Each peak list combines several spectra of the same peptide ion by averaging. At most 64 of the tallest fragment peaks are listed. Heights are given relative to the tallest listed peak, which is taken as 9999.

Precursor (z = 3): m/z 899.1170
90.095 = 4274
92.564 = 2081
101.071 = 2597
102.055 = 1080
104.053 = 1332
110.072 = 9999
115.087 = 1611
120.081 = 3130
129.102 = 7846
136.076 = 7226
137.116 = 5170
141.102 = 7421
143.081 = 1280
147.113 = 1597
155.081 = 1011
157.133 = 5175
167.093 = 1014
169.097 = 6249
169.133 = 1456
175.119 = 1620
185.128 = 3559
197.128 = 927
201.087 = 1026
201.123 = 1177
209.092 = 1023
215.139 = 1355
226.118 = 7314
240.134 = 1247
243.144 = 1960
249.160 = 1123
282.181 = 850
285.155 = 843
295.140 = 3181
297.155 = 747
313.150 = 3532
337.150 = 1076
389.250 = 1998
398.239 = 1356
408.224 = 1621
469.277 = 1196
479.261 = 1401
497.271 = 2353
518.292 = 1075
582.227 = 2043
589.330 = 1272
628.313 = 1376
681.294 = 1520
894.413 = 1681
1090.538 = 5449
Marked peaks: {"147.11": "y1", "389.25": "y3", "518.29": "y4", "589.33": "y5", "894.41": "y8", "1090.54": "y10", "185.13": "b2", "282.18": "b3", "497.27": "b6", "129.10": "y1-H2O", "479.26": "b6-H2O", "157.13": "a2", "469.28": "a6", "226.12": "internal PAG", "313.15": "internal PAGS", "101.07": "imm Q", "102.06": "imm E", "104.05": "imm M", "110.07": "imm H"}
Proposed peptide: ALPAGSLAMIVGGHSQDPVCMAAENKK
Confidence in the match: 90%
Elemental formula: C114H191N33O36S3; Calculated mass: 2694.3292 Da; Backbone bonds with an ion: 9 of 26; Protein's organism: Escherichia coli; Stretches of unproven order: A1-L2, A4-S6, L7-D17, P18-V19, C20-A22, N25-K26

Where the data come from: The sample comes from Escherichia coli. The peptide ions were fragmented by HCD.